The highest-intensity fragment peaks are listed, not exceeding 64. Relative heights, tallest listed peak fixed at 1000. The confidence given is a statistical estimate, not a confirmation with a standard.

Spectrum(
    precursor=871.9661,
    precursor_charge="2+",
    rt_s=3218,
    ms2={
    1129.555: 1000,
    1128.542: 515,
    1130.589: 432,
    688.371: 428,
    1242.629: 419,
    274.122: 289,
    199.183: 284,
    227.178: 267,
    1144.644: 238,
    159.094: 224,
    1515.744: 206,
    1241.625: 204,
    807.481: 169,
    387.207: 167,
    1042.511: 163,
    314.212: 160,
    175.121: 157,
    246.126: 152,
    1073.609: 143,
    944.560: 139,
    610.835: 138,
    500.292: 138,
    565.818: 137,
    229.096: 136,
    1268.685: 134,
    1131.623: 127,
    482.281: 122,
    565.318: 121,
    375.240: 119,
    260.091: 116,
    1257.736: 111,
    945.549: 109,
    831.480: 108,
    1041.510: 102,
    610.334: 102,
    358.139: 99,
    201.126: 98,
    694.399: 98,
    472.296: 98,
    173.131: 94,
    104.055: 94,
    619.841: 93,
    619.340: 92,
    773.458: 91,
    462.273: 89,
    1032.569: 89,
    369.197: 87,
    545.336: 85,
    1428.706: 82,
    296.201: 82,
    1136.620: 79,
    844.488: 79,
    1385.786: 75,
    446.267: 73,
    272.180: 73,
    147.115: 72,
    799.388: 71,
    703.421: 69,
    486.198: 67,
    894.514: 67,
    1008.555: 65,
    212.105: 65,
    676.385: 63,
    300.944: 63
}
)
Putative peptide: NNEQLAELQQLSSIR, probability 99%
Chemical formula: C72H123N23O27
Monoisotopic mass: 1741.8959 Da
Mass error: +12.5 ppm
Share of listed intensity explained: 16%
Bonds covered: 11 of 14
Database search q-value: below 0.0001
From protein: Ribosomal RNA small subunit methyltransferase I (rsmI, A0A9Q3XS98)
Taxon: Leuconostoc gasicomitatum
Order not fixed by the main ion series: Q10-L11, S13-I14
Assigned peaks:
y(1): 175.121
b(2): 229.096
b(3): 358.139
y(3): 375.240
y(4): 462.273
b(4): 486.198
y(6): 703.421
y(7): 831.480
y(8): 944.560
y(9): 1073.609
y(10): 1144.644
y(11): 1257.736
y(12): 1385.786
Probably co-isolated: SLGVHTVISGGQTMNPSTADIVDAIK (3+), giving y(1) 147.115, b(2) 201.126, y(4) 446.267, y(5) 545.336, b(7) 694.399, b(8) 807.481, y(8) 844.488, b(9) 894.514, b(11) 1008.555, y(10) 1032.569, b(12) 1136.620

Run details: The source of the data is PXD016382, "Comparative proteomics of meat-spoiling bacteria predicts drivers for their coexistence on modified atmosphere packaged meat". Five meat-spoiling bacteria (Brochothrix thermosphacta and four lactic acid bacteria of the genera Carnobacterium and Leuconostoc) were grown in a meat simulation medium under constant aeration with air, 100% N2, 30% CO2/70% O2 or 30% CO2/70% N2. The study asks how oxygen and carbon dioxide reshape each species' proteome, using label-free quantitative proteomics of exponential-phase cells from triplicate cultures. Sample details: material: bacterial cells; medium: meat simulation medium; time: exponential growth phase. The digest was prepared with trypsin. Recorded with HCD fragmentation (instrument: Q Exactive HF-X).